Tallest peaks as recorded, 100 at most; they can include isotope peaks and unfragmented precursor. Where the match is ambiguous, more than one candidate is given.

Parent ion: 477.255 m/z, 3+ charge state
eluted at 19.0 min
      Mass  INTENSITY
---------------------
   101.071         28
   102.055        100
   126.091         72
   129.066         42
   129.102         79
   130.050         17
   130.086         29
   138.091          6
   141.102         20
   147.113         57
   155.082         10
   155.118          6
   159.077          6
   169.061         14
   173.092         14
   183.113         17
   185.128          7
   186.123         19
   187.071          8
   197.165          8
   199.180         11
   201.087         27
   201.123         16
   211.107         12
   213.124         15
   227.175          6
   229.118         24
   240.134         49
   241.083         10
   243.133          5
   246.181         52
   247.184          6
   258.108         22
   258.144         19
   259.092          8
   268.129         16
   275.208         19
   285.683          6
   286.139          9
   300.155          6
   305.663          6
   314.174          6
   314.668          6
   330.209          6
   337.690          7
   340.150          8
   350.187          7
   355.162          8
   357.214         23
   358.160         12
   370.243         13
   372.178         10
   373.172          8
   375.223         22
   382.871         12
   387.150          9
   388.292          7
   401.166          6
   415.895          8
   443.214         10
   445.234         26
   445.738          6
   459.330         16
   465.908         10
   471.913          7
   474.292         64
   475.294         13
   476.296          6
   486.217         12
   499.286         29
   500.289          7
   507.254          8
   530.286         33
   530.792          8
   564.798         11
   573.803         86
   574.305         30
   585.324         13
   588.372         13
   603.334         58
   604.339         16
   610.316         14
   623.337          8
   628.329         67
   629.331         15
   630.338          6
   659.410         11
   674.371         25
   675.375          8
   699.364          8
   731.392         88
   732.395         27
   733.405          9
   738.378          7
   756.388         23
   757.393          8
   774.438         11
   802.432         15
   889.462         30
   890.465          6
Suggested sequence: [+57.0215]-KALEEAGAEVEVK (0.65); alternatively K[+57.0215]ALEEAGAEVEVK (0.20)
The fragments leave the site open.
Interpreted peaks for the leading candidate:
102.055: imm(E)
731.392: y7
129.102: y1-H2O
628.329: b5
474.292: y4
603.334: y5
147.113: y1
246.181: y2
240.134: b2-NH3
499.286: b4
130.086: y1-NH3
732.395: y7 isotope
674.371: y6
357.214: y3-H2O
756.388: b7
375.223: y3
258.108: EAG internal
186.123: b1
604.339: y5 isotope
802.432: y8
629.331: b5 isotope
610.316: b5-H2O
370.243: b3
475.294: y4 isotope
585.324: y5-H2O
358.160: EVE internal
372.178: LEE internal
443.214: ALEE internal
387.150: EEAG internal
733.405: y7 2nd isotope
340.150: EVE-H2O internal
699.364: b6
675.375: y6 isotope
757.393: b7 isotope
350.187: b6++
500.289: b4 isotope
738.378: b7-H2O
337.690: y6++
314.668: b5++
476.296: y4 2nd isotope
305.663: b5-H2O++
247.184: y2 isotope
630.338: b5 2nd isotope
300.155: AEV internal

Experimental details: Sample conditions: method: data-dependent acquisition. Proteolysis: trypsin. Frag. method: HCD.